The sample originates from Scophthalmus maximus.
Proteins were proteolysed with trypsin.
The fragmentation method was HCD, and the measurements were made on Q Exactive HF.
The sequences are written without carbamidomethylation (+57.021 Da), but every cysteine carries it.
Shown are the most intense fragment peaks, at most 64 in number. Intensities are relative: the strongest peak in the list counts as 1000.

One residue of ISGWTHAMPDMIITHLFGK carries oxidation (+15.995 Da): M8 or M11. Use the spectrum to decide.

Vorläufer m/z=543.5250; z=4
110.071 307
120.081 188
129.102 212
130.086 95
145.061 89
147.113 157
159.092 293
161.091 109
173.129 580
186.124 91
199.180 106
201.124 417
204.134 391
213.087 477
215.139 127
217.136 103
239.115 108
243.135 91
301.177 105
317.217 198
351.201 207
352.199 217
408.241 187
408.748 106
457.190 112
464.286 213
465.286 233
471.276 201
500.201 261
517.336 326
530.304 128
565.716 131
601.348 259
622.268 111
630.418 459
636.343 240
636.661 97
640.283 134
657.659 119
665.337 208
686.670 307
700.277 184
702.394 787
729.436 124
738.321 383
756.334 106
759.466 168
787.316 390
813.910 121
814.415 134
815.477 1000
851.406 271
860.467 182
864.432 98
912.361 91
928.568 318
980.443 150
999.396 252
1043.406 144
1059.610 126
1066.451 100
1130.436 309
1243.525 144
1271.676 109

Looking at y9++ at 530.304, y11++ at 636.343 and y9 at 1059.610, the match is with M8, not with M11. Assigned site M8: ISGWTHAM(+15.99)PDMIITHLFGK.

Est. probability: 99%
Fragment matches: 815.477 = y7, 702.394 = y6, 173.129 = a2, 213.087 = internal PD, 201.124 = b2, 204.134 = y2, 928.568 = y8, 686.670 = y18+++, 110.071 = H immonium, 159.092 = W immonium, 601.348 = y5, 636.343 = y11++, 352.199 = internal ITH, 464.286 = y4, 129.102 = y1-H2O, 351.201 = y3, 120.081 = F immonium, 408.241 = y7++, 147.113 = y1, 1243.525 = b11, 814.415 = y14++ isotope, 530.304 = y9++, 215.139 = internal IT, 1059.610 = y9, 813.910 = y14++, 657.659 = y17+++, 457.190 = internal THAM(+15.99), 622.268 = b11++, 1271.676 = y11, 239.115 = internal TH, 301.177 = y5++, 864.432 = y15++, 130.086 = y1-NH3, 186.124 = y2-H2O, 145.061 = internal SG